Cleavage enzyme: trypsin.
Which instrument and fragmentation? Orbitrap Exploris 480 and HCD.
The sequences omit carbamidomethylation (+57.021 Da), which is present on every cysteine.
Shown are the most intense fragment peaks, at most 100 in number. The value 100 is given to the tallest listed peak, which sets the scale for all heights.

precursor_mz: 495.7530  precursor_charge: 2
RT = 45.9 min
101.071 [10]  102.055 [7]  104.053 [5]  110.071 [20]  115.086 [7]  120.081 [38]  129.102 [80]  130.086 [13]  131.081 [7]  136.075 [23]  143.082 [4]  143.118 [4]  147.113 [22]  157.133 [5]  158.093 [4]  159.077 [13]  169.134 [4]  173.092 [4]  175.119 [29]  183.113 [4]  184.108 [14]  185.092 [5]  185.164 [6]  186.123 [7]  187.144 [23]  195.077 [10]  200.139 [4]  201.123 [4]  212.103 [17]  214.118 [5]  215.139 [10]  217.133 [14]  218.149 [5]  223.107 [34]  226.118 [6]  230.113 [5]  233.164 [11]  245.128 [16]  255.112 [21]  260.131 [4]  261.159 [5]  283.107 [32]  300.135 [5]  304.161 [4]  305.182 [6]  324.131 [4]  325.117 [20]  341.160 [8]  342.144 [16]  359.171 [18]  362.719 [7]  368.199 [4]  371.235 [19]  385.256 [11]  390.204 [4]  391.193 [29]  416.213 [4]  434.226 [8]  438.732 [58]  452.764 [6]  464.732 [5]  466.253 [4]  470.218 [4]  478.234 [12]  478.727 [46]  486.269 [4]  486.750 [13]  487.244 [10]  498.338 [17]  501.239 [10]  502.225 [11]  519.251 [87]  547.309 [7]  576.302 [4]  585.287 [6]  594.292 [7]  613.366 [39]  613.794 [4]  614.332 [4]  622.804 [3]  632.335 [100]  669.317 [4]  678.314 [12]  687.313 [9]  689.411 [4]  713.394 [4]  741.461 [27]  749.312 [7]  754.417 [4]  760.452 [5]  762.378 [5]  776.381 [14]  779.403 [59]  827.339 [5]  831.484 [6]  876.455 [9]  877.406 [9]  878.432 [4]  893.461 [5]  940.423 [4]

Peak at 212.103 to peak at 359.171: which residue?
The separation is 147.068, consistent with phenylalanine (F) at residue mass 147.068.

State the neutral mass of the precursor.
989.491 Da, i.e. (m/z − 1.00728) × 2.

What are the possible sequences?
NPFIQSER (prob. 0.99)

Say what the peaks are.
Q immonium (101.071); E immonium (102.055); F immonium (120.081); y1-NH3 (158.093); y1 (175.119); a2 (184.108); b2-NH3 (195.077); b2 (212.103); PF-CO internal (217.133); FI-CO internal (233.164); PF internal (245.128); y4 2+ (260.131); FI internal (261.159); y2 (304.161); b3-H2O (341.160); b3-NH3 (342.144); b3 (359.171); y6 2+ (390.204); y3 (391.193); y7 2+ (438.732); PFIQ internal (486.269); parent-H2O 2+ (486.750); parent-NH3 2+ (487.244); y4-H2O (501.239); y4-NH3 (502.225); y4 (519.251); y5 (632.335); y6-NH3 (762.378); y6 (779.403); y7 (876.455)
Probably mixed in: IEGHTECLIESAK, 3+, precursor 496.24. Ions: y1 (147.113); y2 (218.149); y3 (305.182); y4 (434.226); y5 (547.309); b7 (827.339); b8 (940.423)